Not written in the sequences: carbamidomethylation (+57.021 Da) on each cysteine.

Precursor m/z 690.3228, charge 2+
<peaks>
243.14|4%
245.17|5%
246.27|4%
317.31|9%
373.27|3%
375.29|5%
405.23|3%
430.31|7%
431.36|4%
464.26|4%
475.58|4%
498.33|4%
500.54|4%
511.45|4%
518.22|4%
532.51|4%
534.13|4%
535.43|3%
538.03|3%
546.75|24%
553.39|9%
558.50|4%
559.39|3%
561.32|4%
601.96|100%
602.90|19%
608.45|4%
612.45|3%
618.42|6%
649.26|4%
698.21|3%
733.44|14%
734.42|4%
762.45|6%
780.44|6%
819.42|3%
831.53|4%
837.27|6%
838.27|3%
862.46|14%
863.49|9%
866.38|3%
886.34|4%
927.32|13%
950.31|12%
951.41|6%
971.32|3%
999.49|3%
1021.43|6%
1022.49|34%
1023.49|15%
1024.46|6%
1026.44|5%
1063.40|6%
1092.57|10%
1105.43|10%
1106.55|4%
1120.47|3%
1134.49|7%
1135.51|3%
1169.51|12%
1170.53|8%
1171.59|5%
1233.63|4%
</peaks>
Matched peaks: 1022.49 = y9, 1023.49 = y9 M+1, 862.46 = y8, 733.44 = y7, 1169.51 = y10, 950.31 = b8, 317.31 = y3, 863.49 = y8 M+1, 1170.53 = y10 M+1, 1134.49 = b10, 430.31 = y4, 951.41 = b8 M+1, 1063.40 = b9, 618.42 = y6, 734.42 = y7 M+1, 518.22 = b4, 1233.63 = b11, 561.32 = y5, 819.42 = b7, 1135.51 = b10 M+1
Proposed peptides:
1. IPM(ox)CEDGMIAVK (confidence 0.99)
Mods: oxidation on M3 | Chemical formula: C57H98N14O19S3 | Precursor mass error: +1.1 ppm | Matched intensity: 35% | Bond coverage: 10 of 11 | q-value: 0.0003 | Protein: Probable transaldolase (tal, Q6MRM6) | Precursor neutral mass: 1378.631 Da | Stretches of unproven order: I1-P2

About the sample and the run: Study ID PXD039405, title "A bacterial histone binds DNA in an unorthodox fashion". Sample conditions: organism: Bdellovibrio bacteriovorus; material: cells; extract: sucrose gradient top fraction (soluble cytosolic proteins); method: LTQ Orbitrap Velos, CID, 120 min stepped gradient. Digestion of the proteins employed trypsin. Fragmentation mode: CID. Expect fragment mass errors of up to 0.5 m/z.